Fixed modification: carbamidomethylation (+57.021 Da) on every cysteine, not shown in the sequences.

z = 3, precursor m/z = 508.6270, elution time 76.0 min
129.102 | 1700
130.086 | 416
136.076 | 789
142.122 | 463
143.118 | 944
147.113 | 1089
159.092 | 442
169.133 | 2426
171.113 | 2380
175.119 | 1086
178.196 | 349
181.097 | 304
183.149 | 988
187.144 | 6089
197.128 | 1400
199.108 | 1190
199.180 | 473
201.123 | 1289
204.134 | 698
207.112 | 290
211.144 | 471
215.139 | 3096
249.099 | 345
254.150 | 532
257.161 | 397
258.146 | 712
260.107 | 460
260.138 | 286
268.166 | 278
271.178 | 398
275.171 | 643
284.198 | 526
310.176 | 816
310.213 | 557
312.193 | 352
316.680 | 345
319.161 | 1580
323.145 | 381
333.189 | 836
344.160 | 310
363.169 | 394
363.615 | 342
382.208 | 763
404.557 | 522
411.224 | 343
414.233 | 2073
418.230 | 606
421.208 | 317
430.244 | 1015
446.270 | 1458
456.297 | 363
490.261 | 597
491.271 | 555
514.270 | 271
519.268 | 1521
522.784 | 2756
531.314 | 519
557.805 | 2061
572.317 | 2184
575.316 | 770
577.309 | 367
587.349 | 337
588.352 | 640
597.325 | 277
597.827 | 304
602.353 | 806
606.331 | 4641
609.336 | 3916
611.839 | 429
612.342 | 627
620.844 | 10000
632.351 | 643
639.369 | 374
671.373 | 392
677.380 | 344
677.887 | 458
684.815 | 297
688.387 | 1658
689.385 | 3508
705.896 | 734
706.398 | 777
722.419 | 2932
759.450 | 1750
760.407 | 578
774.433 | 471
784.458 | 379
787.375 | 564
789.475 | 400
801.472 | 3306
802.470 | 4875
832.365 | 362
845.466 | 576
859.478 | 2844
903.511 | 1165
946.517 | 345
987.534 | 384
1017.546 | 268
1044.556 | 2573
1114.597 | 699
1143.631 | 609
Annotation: 175.119: y(1), 333.189: y(3), 446.270: y(4), 609.336: y(5), 722.419: y(6), 859.478: y(7), 430.244: y(7)^2+, 987.534: y(8), 1044.556: y(9), 522.784: y(9)^2+, 1143.631: y(10), 572.317: y(10)^2+, 620.844: y(11)^2+, 414.233: y(11)^3+, 677.380: y(12)^2+, 705.896: y(13)^2+, 171.113: b(2), 284.198: b(3), 514.270: y(9)-17^2+, 611.839: y(11)-18^2+, 587.349: b(11)-18^2+, 143.118: a(2), 254.150: int(PVG), 268.166: int(GLP), 310.213: int(LPV), 323.145: int(GQH), 382.208: int(PVGQ), 519.268: int(PVGQH), 632.351: int(PVGQHI), 136.076: imm. Y, 612.342: y(11)-18^2+ M+1, 677.887: y(12)^2+ M+1, 706.398: y(13)^2+ M+1
Best match: LGLPVGQHIYLSAR
Match confidence: very high, 99%
Lower-ranked matches: nothing close
PTMs: none
Elemental formula: C70H114N20O18
Backbone bonds with an ion: 12 of 13
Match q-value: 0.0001
Species: Homo sapiens
Precursor neutral mass: 1522.859 Da
Peptide ends: one end was not made by the enzyme

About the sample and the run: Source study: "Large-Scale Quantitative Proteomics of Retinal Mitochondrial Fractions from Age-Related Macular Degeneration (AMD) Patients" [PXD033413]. Sample from Homo sapiens. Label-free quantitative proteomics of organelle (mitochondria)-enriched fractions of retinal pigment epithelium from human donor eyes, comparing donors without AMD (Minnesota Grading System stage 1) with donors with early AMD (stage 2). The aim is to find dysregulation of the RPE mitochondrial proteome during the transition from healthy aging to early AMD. Sample conditions: material: retinal pigment epithelium, organelle-enriched fraction; clinical group: no AMD (Minnesota Grading System stage 1). The proteins underwent trypsin digestion. Acquisition was done on Orbitrap Fusion Lumos.